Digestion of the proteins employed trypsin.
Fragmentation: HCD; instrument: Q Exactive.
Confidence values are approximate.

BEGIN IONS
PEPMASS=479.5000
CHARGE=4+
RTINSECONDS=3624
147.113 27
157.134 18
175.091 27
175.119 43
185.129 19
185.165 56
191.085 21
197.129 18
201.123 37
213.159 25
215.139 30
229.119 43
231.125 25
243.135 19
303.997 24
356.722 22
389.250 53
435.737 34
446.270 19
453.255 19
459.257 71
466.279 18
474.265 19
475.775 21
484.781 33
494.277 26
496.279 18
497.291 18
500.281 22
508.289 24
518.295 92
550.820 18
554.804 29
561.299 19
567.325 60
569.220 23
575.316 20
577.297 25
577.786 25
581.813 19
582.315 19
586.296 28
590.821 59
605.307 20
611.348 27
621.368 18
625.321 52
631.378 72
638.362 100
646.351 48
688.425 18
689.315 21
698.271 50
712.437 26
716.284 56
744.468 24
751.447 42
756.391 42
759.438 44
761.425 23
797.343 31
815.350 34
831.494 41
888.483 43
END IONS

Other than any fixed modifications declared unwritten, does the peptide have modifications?
No modifications to list.

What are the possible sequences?
EERGDEVLVELAENGKK 99%

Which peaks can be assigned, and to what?
147.113 y(1)+
446.270 y(4)+
575.316 y(5)+
646.351 y(6)+
759.438 y(7)+
888.483 y(8)+
494.277 y(9)++
550.820 y(10)++
716.284 b(6)+
815.350 b(7)+
435.737 y(8)-H2O++
698.271 b(6)-H2O+
797.343 b(7)-H2O+
Looks chimeric with: KHLEINPDHSIIETLR/4 at m/z 479.51, with y(1)+ 175.119, y(3)+ 389.250, b(4)+ 508.289, y(4)+ 518.295, b(5)+ 621.368, y(5)+ 631.378, y(7)+ 831.494